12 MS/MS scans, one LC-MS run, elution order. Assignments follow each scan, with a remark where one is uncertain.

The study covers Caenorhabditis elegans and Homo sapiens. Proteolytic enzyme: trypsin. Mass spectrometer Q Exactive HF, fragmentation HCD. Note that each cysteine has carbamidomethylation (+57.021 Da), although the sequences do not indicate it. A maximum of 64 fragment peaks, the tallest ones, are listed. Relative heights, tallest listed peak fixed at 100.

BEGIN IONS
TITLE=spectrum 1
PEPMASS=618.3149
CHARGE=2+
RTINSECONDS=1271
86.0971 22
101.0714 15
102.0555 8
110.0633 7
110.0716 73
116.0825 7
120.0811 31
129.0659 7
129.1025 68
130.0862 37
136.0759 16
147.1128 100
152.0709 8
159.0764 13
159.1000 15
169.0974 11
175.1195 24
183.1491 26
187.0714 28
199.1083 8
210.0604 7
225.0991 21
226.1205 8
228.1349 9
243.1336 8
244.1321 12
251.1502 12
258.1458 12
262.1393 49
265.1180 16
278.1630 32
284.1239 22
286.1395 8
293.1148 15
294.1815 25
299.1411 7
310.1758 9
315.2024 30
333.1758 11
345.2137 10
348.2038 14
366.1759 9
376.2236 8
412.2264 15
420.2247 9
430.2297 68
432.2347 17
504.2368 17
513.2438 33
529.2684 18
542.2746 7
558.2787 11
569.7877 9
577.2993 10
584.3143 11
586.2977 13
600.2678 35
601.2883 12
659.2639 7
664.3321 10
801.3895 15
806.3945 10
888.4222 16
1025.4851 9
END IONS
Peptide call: PLHSHSFPADK
Conf.: very high, 99%
Could also be: nothing close
Error: +4.7 ppm
Species: Caenorhabditis elegans
Precursor neutral mass: 1234.615 Da
Annotation: y_1 +K 147.1128, y_2 +D 262.1393, y_3 +A 333.1758, y_4 +P 430.2297, y_5 +F 577.2993, y_6 +S 664.3321, y_7 +H 801.3895, y_8 +S 888.4222, y_9 +H 1025.4851, y_9++ 513.2438, y_10++ +L 569.7877, b_3 +PLH 348.2038, b_7 806.3945, y_1-H2O 129.1025, y_1-NH3 130.0862, y_2-H2O 244.1321, y_9-H2O++ 504.2368, a_2 183.1491, AD-CO internal 159.0764, PA internal 169.0974, AD internal 187.0714, HS internal 225.0991, LH internal 251.1502, PAD internal 284.1239, Imm-L/I 86.0971, Imm-H 110.0716, Imm-F 120.0811

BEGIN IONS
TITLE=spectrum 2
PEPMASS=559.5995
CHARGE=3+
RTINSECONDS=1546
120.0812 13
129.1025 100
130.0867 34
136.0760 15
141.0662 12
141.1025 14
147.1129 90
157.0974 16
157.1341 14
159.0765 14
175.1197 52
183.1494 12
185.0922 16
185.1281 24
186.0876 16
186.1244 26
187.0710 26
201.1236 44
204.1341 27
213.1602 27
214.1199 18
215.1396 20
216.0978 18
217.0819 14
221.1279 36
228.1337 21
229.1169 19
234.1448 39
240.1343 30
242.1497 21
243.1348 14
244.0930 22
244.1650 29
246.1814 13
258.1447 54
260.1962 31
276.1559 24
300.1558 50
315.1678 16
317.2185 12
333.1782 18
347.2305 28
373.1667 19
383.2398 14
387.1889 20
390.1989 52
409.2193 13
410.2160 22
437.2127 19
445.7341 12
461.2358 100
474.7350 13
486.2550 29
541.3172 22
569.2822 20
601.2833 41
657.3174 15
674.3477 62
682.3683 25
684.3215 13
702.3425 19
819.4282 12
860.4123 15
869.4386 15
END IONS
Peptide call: KEEVDTNGENVANEK via the M+1 peak
Conf.: very high, 99%
Could also be: nothing close
Species: Caenorhabditis elegans
Precursor neutral mass: 1675.777 Da (M+1 peak)
Annotation: y_1 +K 147.1129, y_2 +E 276.1559, y_3 +N 390.1989, y_4 +A 461.2358, y_6 +NV 674.3477, y_8 +GE 860.4123, b_2 +KE 258.1447, b_3 +E 387.1889, b_4 +V 486.2550, b_5 +D 601.2833, y_1-H2O 129.1025, y_1-NH3 130.0867, y_6-NH3 657.3174, b_2-H2O 240.1343, b_3-H2O++ 185.0922, b_6-H2O 684.3215

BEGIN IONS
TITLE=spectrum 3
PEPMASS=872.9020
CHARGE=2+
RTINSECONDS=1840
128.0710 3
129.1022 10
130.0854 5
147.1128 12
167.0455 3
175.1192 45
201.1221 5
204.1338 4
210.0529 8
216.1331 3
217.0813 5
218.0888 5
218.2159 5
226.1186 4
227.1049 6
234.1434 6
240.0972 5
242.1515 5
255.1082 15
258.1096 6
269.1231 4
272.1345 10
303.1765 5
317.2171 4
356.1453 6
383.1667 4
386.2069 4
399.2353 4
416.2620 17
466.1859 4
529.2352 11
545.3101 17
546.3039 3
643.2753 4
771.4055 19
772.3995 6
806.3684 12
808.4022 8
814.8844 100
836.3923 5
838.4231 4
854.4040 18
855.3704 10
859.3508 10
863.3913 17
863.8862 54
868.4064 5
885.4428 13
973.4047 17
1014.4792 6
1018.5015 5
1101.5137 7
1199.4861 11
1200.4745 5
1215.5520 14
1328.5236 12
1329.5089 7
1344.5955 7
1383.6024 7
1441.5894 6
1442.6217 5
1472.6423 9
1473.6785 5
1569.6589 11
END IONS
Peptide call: DRQENSENPEELQR via the M+1 peak
Conf.: very high, 99%
Could also be: nothing close
Species: Caenorhabditis elegans
Precursor neutral mass: 1743.789 Da (M+1 peak)
Annotation: y_1 +R 175.1192, y_2 +Q 303.1765, y_3 +L 416.2620, y_4 +E 545.3101, y_6 +PE 771.4055, y_7 +N 885.4428, y_8 +E 1014.4792, y_9 +S 1101.5137, y_10 +N 1215.5520, y_11 +E 1344.5955, y_12 +Q 1472.6423, y_13++ +R 814.8844, b_2 +DR 272.1345, b_4 +QE 529.2352, b_5 +N 643.2753, b_7 +SE 859.3508, b_8 +N 973.4047, b_10 +PE 1199.4861, b_11 +E 1328.5236, b_13 +LQ 1569.6589, y_3-NH3 399.2353, y_7-NH3 868.4064, y_13-NH3++ 806.3684, b_2-NH3 255.1082, b_3-NH3 383.1667, p-H2O++ 863.3913, p-NH3++ 863.8862, SE internal 217.0813, QE-H2O internal 240.0972, LQ internal 242.1515, QE internal 258.1096, PEE internal 356.1453

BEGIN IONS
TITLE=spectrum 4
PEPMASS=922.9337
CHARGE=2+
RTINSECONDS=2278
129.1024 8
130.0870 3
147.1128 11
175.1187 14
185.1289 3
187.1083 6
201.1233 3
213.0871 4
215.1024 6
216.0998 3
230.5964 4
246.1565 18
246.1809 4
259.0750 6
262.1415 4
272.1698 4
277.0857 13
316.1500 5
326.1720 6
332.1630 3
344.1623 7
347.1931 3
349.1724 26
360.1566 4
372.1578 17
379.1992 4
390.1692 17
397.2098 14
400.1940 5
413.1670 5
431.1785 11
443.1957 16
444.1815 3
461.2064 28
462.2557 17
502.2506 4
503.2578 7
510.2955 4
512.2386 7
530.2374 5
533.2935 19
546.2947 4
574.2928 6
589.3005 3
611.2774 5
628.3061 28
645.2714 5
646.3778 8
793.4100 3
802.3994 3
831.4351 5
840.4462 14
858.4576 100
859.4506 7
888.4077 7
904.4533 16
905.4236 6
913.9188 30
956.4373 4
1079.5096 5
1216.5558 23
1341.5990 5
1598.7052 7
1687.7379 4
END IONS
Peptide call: RNELDAQEAQGEAGEAR via the M+1 peak
Conf.: high, 90%
Could also be: nothing close
Species: Caenorhabditis elegans
Precursor neutral mass: 1843.853 Da (M+1 peak)
Annotation: y_1 +R 175.1187, y_2 +A 246.1565, y_5 +AGE 503.2578, y_9 888.4077, y_12 +AQE 1216.5558, y_16 1687.7379, b_3 +RNE 400.1940, b_5 +LD 628.3061, b_8 +AQE 956.4373, b_12 1341.5990, b_15 +AGE 1598.7052, b_5-NH3 611.2774, p-NH3++ 913.9188

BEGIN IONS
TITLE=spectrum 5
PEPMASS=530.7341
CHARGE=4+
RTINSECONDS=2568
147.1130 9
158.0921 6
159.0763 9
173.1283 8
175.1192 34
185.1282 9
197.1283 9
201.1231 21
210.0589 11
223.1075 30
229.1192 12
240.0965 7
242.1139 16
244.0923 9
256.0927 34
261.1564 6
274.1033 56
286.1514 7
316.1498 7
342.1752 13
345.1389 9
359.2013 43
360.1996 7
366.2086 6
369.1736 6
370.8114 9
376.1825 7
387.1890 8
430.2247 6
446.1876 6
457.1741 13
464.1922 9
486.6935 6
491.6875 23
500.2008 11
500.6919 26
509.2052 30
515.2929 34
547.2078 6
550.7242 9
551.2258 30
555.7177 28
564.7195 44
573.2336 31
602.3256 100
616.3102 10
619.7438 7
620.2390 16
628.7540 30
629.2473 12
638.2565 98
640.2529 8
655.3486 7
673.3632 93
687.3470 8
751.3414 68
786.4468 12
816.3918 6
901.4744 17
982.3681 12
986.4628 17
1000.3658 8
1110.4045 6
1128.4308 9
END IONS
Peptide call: SYDHHTDGSQQILSSCQ(deam)R
Conf.: very high, 98%
Could also be: nothing close
Error: +2.3 ppm
Species: Caenorhabditis elegans
Precursor neutral mass: 2118.907 Da
Annotation: y_1 +R 175.1192, y_3 +CQ(deam) 464.1922, y_4 +S 551.2258, y_5 +S 638.2565, y_6 +L 751.3414, b_5 640.2529, b_8++ +TDG 457.1741, b_9 +S 1000.3658, b_9++ 500.6919, b_10 +Q 1128.4308, b_10++ 564.7195, b_11++ +Q 628.7540, y_1-NH3 158.0921, y_2-H2O 286.1514, y_5-H2O 620.2390, b_9-H2O 982.3681, b_9-H2O++ 491.6875, b_10-H2O++ 555.7177, b_11-H2O++ 619.7438, a_2 223.1075, TDG-H2O internal 256.0927, TDG internal 274.1033

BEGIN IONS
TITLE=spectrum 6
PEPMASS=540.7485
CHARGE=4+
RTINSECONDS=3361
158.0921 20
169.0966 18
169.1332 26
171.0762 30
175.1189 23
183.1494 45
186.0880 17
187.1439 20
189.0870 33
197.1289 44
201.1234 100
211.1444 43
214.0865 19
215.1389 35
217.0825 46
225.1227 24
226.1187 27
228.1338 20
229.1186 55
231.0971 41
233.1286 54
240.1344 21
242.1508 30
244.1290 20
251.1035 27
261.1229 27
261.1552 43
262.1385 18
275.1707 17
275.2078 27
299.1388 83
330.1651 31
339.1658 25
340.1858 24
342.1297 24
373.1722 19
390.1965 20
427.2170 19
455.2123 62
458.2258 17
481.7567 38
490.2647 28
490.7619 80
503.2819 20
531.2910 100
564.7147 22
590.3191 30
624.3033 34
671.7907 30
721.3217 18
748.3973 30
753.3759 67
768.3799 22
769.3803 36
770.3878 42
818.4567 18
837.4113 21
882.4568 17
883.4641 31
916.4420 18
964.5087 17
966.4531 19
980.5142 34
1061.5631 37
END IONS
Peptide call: TDIQPYVTIHHNCGM(ox)DNK via the M+1 peak
Conf.: moderate, 70%
Could also be: TDIQPYVTIH(ox)HNCGMDNK via the M+1 peak [very low, 10%]; TDIQPYVTIHH(ox)NCGMDNK via the M+1 peak [very low, 10%]
Species: Caenorhabditis elegans
Precursor neutral mass: 2158.965 Da (M+1 peak)
Annotation (best match): y_2 +NK 261.1552, y_9++ 564.7147, y_11++ +TI 671.7907, y_12++ +V 721.3217, b_2 +TD 217.0825, b_3 +I 330.1651, b_4 +Q 458.2258, y_2-NH3 244.1290, a_2 189.0870

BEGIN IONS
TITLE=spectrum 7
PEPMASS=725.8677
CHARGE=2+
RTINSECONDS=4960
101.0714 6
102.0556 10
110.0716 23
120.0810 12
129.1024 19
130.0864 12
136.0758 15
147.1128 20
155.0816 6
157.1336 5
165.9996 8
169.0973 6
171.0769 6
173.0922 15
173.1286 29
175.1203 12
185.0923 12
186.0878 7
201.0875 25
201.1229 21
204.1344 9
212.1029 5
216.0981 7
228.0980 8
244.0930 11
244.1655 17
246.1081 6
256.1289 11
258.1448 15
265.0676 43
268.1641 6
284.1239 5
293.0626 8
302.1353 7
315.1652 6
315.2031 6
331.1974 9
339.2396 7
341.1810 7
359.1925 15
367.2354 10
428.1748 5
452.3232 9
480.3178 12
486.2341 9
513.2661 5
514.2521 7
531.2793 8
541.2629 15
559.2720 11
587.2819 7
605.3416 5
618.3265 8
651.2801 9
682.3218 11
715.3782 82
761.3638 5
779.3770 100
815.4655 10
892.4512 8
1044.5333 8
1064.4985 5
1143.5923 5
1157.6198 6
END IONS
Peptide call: AETSGLIPPYQM(ox)K
Conf.: low, 60%
Could also be: AETSGLIPP(ox)YQMK [very low, 10%]
Precursor neutral mass: 1449.721 Da
Annotation (best match): y_1 +K 147.1128, y_5 682.3218, y_6 +P 779.3770, y_7 +I 892.4512, b_2 +AE 201.0875, b_3 +T 302.1353, b_6 +SGL 559.2720, y_1-H2O 129.1024, y_1-NH3 130.0864, y_5-CH4SO 618.3265, y_6-CH4SO 715.3782, b_3-H2O 284.1239, b_5-H2O 428.1748, b_6-H2O 541.2629, a_2 173.0922, a_6 531.2793, TSG-H2O internal 228.0980, TSG internal 246.1081, SGL internal 258.1448, TSGL internal 359.1925, PPYQ internal 486.2341, Imm-Q 101.0714, Imm-E 102.0556, Imm-Y 136.0758

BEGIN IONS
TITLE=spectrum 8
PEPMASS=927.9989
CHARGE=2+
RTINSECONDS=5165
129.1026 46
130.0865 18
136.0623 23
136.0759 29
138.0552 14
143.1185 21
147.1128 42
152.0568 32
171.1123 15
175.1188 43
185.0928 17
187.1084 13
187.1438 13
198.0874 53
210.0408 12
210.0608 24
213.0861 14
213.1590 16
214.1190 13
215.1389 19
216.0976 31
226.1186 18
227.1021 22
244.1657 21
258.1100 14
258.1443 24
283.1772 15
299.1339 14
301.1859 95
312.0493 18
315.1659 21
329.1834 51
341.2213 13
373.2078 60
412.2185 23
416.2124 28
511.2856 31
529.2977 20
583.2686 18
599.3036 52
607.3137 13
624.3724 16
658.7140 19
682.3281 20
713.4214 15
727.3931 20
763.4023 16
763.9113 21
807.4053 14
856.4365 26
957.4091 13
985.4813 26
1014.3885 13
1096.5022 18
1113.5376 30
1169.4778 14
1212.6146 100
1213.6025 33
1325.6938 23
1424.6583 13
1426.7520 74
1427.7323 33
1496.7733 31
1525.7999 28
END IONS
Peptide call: ASGIVTIVQEEKPEPEK via the M+1 peak
Conf.: very high, 99%
Could also be: nothing close
Species: Caenorhabditis elegans
Precursor neutral mass: 1853.983 Da (M+1 peak)
Annotation: y_1 +K 147.1128, y_3 +PE 373.2078, y_5 +PE 599.3036, y_6 +K 727.3931, y_7 +E 856.4365, y_8 +E 985.4813, y_9 +Q 1113.5376, y_10 +V 1212.6146, y_11 +I 1325.6938, y_12 +T 1426.7520, y_13 +V 1525.7999, y_13++ 763.4023, b_3 +ASG 216.0976, b_4 +I 329.1834, b_6 +VT 529.2977, y_1-H2O 129.1026, y_1-NH3 130.0865, y_2-H2O 258.1443, y_9-NH3 1096.5022, b_3-H2O 198.0874, b_6-H2O 511.2856, b_7-H2O 624.3724, a_4 301.1859, GI-CO internal 143.1185, GI internal 171.1123, TI-CO internal 187.1438, IV internal 213.1590, TI internal 215.1389, PE internal 227.1021, QE internal 258.1100

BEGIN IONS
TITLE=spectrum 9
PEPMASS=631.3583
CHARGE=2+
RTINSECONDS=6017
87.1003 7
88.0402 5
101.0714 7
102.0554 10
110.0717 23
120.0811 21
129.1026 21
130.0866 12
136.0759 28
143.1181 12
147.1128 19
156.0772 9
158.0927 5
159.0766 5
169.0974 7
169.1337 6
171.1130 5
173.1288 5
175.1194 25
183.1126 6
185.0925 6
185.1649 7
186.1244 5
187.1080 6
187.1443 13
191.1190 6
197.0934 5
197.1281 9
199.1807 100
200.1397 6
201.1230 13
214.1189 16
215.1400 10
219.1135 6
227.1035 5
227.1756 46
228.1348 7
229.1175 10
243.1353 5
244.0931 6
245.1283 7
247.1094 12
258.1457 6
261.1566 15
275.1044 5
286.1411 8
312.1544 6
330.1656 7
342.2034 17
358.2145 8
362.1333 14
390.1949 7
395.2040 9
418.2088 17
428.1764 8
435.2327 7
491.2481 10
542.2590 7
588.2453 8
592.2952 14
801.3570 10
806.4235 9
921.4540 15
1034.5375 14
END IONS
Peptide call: ILLDTLTTNEK via the M+1 peak
Conf.: very high, 99%
Could also be: nothing close
Species: Caenorhabditis elegans
Precursor neutral mass: 1260.702 Da (M+1 peak)
Annotation: y_1 +K 147.1128, y_3 +NE 390.1949, y_4 +T 491.2481, y_5 +T 592.2952, y_7 +TL 806.4235, y_8 +D 921.4540, y_9 +L 1034.5375, b_2 +IL 227.1756, y_1-H2O 129.1026, y_1-NH3 130.0866, y_2-H2O 258.1457, y_7-NH3++ 395.2040, a_2 199.1807, LDT-H2O internal 312.1544, LDT internal 330.1656, LLD internal 342.2034, Imm-D 88.0402, Imm-E 102.0554

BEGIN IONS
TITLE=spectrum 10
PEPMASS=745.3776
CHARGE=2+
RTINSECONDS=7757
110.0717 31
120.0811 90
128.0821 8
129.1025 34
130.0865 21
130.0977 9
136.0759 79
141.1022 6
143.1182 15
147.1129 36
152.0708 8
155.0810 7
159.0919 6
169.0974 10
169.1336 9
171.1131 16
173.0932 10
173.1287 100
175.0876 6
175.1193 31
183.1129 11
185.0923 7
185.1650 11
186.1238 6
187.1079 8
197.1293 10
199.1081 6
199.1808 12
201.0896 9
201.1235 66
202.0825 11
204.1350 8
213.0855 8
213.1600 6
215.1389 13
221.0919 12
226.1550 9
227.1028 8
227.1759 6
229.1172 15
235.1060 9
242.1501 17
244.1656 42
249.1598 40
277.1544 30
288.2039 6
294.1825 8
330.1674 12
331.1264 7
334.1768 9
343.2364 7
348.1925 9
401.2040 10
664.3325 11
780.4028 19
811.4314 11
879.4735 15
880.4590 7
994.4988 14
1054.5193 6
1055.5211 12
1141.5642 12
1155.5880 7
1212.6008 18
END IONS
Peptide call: IYAFDVSYLQNR via the M+1 peak
Conf.: very high, 99%
Could also be: nothing close
Species: Caenorhabditis elegans
Precursor neutral mass: 1488.741 Da (M+1 peak)
Annotation: y_1 +R 175.1193, y_6 780.4028, y_7 +V 879.4735, y_8 +D 994.4988, y_9 +F 1141.5642, y_10 +A 1212.6008, b_2 +IY 277.1544, b_3 +A 348.1925, b_9-H2O 1054.5193, a_2 249.1598, Imm-F 120.0811, Imm-Y 136.0759, b_9-H2O iso1 1055.5211

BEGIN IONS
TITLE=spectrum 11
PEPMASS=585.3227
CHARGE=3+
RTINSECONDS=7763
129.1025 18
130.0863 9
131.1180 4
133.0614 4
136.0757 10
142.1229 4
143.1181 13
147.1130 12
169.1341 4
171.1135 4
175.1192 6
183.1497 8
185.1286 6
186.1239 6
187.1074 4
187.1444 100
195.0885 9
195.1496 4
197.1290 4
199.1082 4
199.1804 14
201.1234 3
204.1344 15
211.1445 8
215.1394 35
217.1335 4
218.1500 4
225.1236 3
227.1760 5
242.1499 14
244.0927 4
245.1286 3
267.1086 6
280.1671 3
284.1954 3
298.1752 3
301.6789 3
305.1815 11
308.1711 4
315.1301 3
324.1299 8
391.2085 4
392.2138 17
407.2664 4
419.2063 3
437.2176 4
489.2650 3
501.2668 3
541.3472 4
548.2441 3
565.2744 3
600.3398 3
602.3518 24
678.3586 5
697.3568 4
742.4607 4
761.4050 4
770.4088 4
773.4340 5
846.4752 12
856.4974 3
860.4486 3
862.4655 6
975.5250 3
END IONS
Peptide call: TLIQLGH(ox)EPFPLSTGK
Conf.: low, 45%
Could also be: TLIQLGHEP(ox)FPLSTGK [very low, 25%]
Precursor neutral mass: 1752.946 Da
Annotation (best match): y_1 +K 147.1130, y_2 +G 204.1344, y_3 +T 305.1815, y_4 +S 392.2138, y_6 +PL 602.3518, y_6++ 301.6789, y_8 +PF 846.4752, y_14++ 770.4088, b_2 +TL 215.1394, y_1-H2O 129.1025, y_1-NH3 130.0863, y_2-H2O 186.1239, y_2-NH3 187.1074, y_14-H2O++ 761.4050, b_2-H2O 197.1290, a_2 187.1444, LG-CO internal 143.1181, LG internal 171.1135, PL-CO internal 183.1497, LI-CO internal 199.1804, LS internal 201.1234, PL internal 211.1445, PF-CO internal 217.1335, LI internal 227.1760, IQ internal 242.1499, PF internal 245.1286, PLS-H2O internal 280.1671, PLS internal 298.1752

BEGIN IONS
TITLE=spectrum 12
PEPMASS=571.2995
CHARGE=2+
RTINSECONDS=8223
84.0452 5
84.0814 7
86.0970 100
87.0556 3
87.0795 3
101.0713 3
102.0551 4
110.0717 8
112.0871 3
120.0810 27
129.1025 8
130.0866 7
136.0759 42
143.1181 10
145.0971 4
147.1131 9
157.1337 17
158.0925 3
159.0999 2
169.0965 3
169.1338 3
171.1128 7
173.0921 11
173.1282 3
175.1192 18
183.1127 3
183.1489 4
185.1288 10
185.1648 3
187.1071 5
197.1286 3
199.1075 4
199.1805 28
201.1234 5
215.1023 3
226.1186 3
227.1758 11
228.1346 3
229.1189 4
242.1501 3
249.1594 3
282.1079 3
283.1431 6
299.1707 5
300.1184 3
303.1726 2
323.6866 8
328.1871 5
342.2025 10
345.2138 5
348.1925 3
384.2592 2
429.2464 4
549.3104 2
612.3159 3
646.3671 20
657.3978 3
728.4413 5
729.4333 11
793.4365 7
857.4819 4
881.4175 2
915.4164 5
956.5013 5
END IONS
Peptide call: unidentified
Precursor neutral mass: 1140.584 Da